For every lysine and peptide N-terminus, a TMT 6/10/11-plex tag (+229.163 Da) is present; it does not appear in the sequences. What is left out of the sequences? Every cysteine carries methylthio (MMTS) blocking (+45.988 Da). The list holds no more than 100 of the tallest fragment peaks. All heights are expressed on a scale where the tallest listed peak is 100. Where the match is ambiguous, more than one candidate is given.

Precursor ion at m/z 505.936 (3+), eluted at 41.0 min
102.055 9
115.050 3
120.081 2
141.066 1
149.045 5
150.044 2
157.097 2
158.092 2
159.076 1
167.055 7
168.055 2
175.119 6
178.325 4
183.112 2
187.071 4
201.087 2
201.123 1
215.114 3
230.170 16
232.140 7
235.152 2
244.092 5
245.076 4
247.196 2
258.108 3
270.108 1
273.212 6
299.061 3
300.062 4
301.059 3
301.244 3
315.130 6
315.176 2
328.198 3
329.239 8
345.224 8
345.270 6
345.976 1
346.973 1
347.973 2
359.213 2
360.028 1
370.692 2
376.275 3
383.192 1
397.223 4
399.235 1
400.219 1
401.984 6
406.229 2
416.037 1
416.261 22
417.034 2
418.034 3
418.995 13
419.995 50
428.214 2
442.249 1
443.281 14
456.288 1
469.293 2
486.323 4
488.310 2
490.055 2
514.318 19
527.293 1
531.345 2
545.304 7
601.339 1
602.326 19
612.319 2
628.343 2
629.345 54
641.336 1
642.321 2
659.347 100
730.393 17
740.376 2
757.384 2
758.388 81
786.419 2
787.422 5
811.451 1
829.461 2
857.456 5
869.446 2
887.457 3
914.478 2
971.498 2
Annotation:
y1 +R 175.12
y2 +G 232.14
y3 +L 345.22
y4 +A 416.26
y5 +E 545.30
y6 +G 602.33
y7 +G 659.35
y9 +EV 887.46
b1 +V 329.24
b2 +N 443.28
b3 +A 514.32
b4 +D 629.35
b5 +E 758.39
b6 +V 857.46
b7 +G 914.48
b8 +G 971.50
y1-NH3 158.09
y2-NH3 215.11
y3-NH3 328.20
y4-NH3 399.24
y5-H2O 527.29
y7-H2O 641.34
y7-NH3 642.32
y9-H2O 869.45
b4-NH3 612.32
b5-H2O 740.38
a1 301.24
a3 486.32
a5 730.39
a6 829.46
GG internal 115.05
VG internal 157.10
AD-CO internal 159.08
AD internal 187.07
EA internal 201.09
GGE internal 244.09
DE internal 245.08
GEA internal 258.11
GGEA internal 315.13
immonium E 102.06
cleaved tag 230.17
Ranked matches:
  VNADEVGGEALGR	0.99
Theoretical neutral mass: 1514.7892 Da | Share of listed intensity explained: 72% | Bond coverage: 12 of 12 | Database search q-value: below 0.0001 | Residues whose order the peaks leave open: none

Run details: The material is from Mus musculus. Sample details: strain: C57BL/6J; material: quadriceps muscle; extract: TiO2 phosphopeptide enrichment (acetyl-lysine flow-through); sex: female; mixed groups: young, aged, aged + Corylin, pooled reference. Protein cleavage by trypsin. The spectra were recorded on Orbitrap Fusion Lumos.